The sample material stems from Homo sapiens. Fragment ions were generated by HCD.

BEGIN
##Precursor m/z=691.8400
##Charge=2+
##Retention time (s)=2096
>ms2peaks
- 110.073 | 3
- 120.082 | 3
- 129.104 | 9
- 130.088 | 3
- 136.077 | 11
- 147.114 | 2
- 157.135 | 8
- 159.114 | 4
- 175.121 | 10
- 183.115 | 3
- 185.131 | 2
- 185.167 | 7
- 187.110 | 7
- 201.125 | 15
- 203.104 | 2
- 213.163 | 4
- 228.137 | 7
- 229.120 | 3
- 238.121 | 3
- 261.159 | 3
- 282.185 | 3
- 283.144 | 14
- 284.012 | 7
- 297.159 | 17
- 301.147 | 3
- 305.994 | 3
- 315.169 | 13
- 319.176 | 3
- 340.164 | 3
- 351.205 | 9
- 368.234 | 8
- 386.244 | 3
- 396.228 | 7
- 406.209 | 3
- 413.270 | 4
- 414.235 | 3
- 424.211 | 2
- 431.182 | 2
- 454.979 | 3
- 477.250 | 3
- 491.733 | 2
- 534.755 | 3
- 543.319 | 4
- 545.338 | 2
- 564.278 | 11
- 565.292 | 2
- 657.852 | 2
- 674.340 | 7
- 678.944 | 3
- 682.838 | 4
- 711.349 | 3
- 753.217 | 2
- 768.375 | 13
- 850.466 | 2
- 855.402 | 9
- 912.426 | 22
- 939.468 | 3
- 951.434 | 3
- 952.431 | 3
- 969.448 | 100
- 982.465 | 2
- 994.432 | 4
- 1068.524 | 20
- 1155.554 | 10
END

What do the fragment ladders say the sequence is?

The neutral mass is 1381.665 Da for the 2+ precursor at m/z 691.8400.

y ladder, read from the C-terminal end, beginning with water plus a proton (19.018):
y1 175.121: +156.103 = R
y3 319.176: +144.055 = a gap consistent with G + S
y4 406.209: +87.033 = S
y5 477.250: +71.041 = A
y6 564.278: +87.028 = S
y7 711.349: +147.071 = F
y8 768.375: +57.026 = G
y9 855.402: +87.027 = S
y10 912.426: +57.024 = G
y11 969.448: +57.022 = G
y12 1068.524: +99.076 = V
y13 1155.554: +87.030 = S
MH+ minus the last y ion: 227.12 = a gap consistent with A + R, or L/I + N, or Q + V

Reading from the N-terminal end, the b series starts at a proton (1.007):
b? 228.137: +227.130 = a gap consistent with A + R, or L/I + N, or Q + V
b? 315.169: +87.032 = S
b? 414.235: +99.066 = V

Result: {227.130}SVGGSGFSAS{144.055}R, incomplete where a mass is shown.

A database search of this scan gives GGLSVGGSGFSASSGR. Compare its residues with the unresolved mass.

227.130 = GGL (calculated 227.127)
144.055 = SG (calculated 144.053)
Its calculated mass is 1381.659 Da, and the precursor gives 1381.665.

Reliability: firm, 99%
Peak annotations: 120.082 [F immonium] | 159.114 [int(SV-CO)] | 175.121 [y1] | 183.115 [int(LS-H2O)] | 187.110 [int(SV)] | 201.125 [int(LS)] | 228.137 [b3] | 297.159 [b4-H2O] | 315.169 [b4] | 319.176 [y3] | 386.244 [a5] | 396.228 [b5-H2O] | 406.209 [y4] | 414.235 [b5] | 477.250 [y5] | 564.278 [y6] | 682.838 [precursor-H2O^2+] | 711.349 [y7] | 768.375 [y8] | 855.402 [y9] | 912.426 [y10] | 951.434 [y11-H2O] | 952.431 [y11-NH3] | 969.448 [y11] | 1068.524 [y12] | 1155.554 [y13]